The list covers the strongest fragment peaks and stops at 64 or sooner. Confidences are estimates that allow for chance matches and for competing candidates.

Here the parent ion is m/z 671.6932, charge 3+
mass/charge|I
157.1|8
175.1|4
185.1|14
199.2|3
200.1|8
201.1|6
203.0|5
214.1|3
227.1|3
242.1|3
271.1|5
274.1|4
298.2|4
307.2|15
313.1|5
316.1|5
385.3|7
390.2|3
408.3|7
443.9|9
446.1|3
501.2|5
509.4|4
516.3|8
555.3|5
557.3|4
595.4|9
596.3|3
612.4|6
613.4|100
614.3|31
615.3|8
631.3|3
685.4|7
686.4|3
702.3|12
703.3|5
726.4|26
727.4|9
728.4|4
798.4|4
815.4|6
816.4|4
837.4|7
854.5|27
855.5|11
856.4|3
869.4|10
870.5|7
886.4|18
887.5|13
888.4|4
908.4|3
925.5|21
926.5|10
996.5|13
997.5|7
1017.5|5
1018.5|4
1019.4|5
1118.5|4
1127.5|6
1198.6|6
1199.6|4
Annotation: {"y(5)": 613.4, "y(5) 13C": 614.3, "y(7)": 854.5, "y(6)": 726.4, "y(8)": 925.5, "b(8)": 886.4, "y(5)^2": 307.2, "y(1) or b(2)": 185.1, "b(8) 13C": 887.5, "y(9)": 996.5, "b(6)": 702.3, "y(7) 13C": 855.5, "b(8)-NH3": 869.4, "y(8) 13C": 926.5, "y(6) 13C": 727.4, "b(8)^2": 443.9, "y(5)-H2O": 595.4, "y(4)": 516.3, "y(9) 13C": 997.5, "y(7)-NH3": 837.4, "b(8)-NH3 13C": 870.5, "b(6)-NH3": 685.4, "y(3)": 385.3, "b(7)": 815.4, "y(10)": 1127.5, "y(11)": 1198.6, "b(9)": 1017.5, "b(6) 13C": 703.3, "b(3)": 313.1, "b(5)": 555.3, "b(9)^2": 509.4, "y(11) 13C": 1199.6, "y(2)": 298.2, "b(7) 13C": 816.4, "b(9) 13C": 1018.5, "b(7)-NH3": 798.4, "b(6)-NH3 13C": 686.4, "y(8)-NH3": 908.4}
First choice: ALQQNFLAMAAQLPMSIR(+10) (0.99)
Chemical formula: C82[13C]6H147N21[15N]4O24S2
Theoretical neutral mass: 2012.0575 Da
Precursor error: +0.1 ppm
Explained intensity: 79%
Bond coverage: 13 of 17
Stretches of unproven order: A1-Q3, Q4-N5, I17-R18

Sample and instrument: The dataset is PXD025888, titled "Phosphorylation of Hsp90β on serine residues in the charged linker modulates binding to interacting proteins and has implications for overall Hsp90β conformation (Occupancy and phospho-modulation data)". The sample was prepared from Homo sapiens. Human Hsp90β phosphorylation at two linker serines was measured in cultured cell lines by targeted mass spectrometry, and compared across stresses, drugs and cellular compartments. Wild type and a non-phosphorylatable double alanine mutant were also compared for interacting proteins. Instrument used: Orbitrap Fusion. Fragment m/z values are accurate only to about 0.5.